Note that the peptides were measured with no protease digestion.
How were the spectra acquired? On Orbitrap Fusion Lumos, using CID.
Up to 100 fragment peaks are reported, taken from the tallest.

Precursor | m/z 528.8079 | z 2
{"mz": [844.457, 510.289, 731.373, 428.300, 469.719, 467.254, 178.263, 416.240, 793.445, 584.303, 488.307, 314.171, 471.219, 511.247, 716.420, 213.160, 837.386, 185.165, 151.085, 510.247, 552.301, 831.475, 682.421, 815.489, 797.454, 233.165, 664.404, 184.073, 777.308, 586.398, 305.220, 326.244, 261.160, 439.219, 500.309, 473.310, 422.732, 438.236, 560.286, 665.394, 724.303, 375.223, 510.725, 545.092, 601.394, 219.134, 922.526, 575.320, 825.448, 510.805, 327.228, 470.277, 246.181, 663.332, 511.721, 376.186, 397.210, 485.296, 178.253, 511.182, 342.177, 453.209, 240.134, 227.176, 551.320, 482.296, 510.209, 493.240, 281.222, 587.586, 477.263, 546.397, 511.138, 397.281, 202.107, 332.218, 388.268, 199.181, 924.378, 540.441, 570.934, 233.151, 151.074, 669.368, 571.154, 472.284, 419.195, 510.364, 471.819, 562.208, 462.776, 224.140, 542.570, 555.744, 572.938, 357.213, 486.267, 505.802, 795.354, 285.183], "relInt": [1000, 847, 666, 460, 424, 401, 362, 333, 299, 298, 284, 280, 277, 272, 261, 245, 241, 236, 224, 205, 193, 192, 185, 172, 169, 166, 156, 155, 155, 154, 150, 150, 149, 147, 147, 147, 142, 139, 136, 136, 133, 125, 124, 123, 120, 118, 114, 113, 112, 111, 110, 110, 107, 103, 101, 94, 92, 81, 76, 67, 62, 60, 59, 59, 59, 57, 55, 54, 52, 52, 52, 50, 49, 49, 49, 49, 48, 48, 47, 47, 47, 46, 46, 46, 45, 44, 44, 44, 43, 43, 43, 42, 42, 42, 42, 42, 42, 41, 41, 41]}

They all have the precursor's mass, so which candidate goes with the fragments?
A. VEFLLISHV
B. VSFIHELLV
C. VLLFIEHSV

C

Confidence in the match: 0.95
Other possibilities: LVLFLHDIS [0.05]
Fragment assignments, assuming the first: 185.165 (a2), 213.160 (b2), 326.244 (b3), 342.177 (y3), 422.732 (y7^2+), 453.209 (y4-H2O), 471.219 (y4), 473.310 (b4), 584.303 (y5), 586.398 (b5), 731.373 (y6), 844.457 (y7)
Likely co-fragmented peptide: QLVDIIEKV [z=2] - 246.181 (y2), 375.223 (y3), 488.307 (y4), 601.394 (y5), 716.420 (y6), 815.489 (y7)